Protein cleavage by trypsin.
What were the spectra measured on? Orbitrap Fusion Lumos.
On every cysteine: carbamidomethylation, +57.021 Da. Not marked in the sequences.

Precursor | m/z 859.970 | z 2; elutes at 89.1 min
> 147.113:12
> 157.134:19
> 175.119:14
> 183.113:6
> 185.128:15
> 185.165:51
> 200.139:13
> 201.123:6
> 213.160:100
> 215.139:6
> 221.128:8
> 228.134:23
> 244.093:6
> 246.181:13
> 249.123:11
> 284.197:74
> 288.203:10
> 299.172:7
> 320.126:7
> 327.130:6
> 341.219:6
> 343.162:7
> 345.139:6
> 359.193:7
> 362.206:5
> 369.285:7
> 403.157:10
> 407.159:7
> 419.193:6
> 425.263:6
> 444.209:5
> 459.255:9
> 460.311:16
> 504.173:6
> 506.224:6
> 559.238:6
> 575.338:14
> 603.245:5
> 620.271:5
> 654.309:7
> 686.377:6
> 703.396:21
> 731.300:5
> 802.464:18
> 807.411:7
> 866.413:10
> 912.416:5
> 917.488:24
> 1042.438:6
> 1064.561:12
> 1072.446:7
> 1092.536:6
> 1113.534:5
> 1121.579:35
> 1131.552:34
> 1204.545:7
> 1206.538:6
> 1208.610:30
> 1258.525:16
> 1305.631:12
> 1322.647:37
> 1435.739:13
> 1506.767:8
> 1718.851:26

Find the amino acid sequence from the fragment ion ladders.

The precursor ion at m/z 859.970 carries charge 2+, so its neutral mass is 1717.925 Da.

The y series is read from the C-terminus and starts from water plus a proton (19.018):
y1 147.113: +128.095 = K
y2 246.181: +99.068 = V
y4 460.311: +214.130 = a gap, perhaps L/I + T
y5 575.338: +115.027 = D
y6 703.396: +128.058 = Q
y7 802.464: +99.068 = V
y9 1064.561: +262.097 = a gap, perhaps D + F, or M + M
y10 1121.579: +57.018 = G
y11 1208.610: +87.031 = S
y12 1322.647: +114.037 = N
y13 1435.739: +113.092 = L/I
y14 1506.767: +71.028 = A
Final y -> MH+: 212.17 = a gap, perhaps L/I + V

b-ion ladder, read starting at the N-terminus, from a single proton (1.007):
b2 213.160: +212.153 = a gap, perhaps L/I + V
b3 284.197: +71.037 = A

Sequence with mass gaps: <gap 212.153>ALNSG<gap 262.097>VQD<gap 214.130>VK. L stands for leucine or isoleucine, which have the same mass.

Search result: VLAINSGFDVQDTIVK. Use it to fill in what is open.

Gap 212.153 -> VL (212.152)
Gap 262.097 -> FD (262.095)
Gap 214.130 -> TI (214.132)
Peptide mass: 1717.925 Da (calculated).

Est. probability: 0.99
Peak labels: 147.113: y(1), 246.181: y(2), 460.311: y(4), 575.338: y(5), 703.396: y(6), 802.464: y(7), 459.255: y(8)^2, 1064.561: y(9), 1121.579: y(10), 1208.610: y(11), 1322.647: y(12), 1435.739: y(13), 1506.767: y(14), 213.160: b(2), 284.197: b(3), 686.377: y(6)-NH3, 1305.631: y(12)-NH3, 185.165: a(2), 157.134: internal LA-CO, 185.128: internal LA, 200.139: internal IN-CO, 215.139: internal TI, 228.134: internal IN, 244.093: internal QD, 299.172: internal AIN, 320.126: internal GFD, 327.130: internal QDT-H2O, 343.162: internal DVQ, 345.139: internal QDT, 419.193: internal GFDV, 444.209: internal VQDT